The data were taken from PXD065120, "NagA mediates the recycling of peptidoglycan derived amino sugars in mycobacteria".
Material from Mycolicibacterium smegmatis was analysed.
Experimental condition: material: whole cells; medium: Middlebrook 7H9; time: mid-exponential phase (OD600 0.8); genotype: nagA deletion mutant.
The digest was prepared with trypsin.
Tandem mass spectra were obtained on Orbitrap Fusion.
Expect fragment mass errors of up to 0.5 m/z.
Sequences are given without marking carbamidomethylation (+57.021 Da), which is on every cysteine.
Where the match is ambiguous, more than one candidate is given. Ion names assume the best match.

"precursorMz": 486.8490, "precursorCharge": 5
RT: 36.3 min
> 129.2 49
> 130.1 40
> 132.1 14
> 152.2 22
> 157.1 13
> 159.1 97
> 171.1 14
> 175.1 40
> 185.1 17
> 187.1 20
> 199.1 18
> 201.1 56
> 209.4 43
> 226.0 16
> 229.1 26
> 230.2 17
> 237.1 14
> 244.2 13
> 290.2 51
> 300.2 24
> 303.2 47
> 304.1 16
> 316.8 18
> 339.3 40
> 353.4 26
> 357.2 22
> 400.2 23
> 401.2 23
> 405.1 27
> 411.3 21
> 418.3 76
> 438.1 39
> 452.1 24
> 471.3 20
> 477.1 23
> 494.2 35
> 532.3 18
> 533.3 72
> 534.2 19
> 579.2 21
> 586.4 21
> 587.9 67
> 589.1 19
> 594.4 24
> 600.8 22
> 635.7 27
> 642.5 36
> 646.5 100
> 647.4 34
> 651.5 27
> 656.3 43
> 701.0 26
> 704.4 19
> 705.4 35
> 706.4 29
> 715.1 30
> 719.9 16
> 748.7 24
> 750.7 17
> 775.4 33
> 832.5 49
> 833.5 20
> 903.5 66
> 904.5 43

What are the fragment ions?
303.2 [y2 +RK] | 152.2 [y2++] | 418.3 [y3 +D] | 533.3 [y4 +D] | 832.5 [y6 +WL] | 903.5 [y7 +A] | 719.9 [y12++] | 748.7 [y13++ +G] | 229.1 [b2 +VE] | 586.4 [b5 +DKN] | 715.1 [b13++] | 129.2 [y1-H2O] | 201.1 [a2] | 646.5 [y5 or b12++] | 159.1 [imm. W] | 534.2 [y4 isotope] | 833.5 [y6 isotope] | 904.5 [y7 isotope]

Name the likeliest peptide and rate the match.
VEDKNVHIGPSDHVAWLDDRK
Match confidence: confident, 99%

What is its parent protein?
Inositol-3-phosphate synthase (ino1, A0R7G6), residues 260 to 280.

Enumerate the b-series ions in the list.
b2, b5 and b13.

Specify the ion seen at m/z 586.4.
It is b5 at m/z 586.4: the first 5 residues (VEDKN), charge 1+.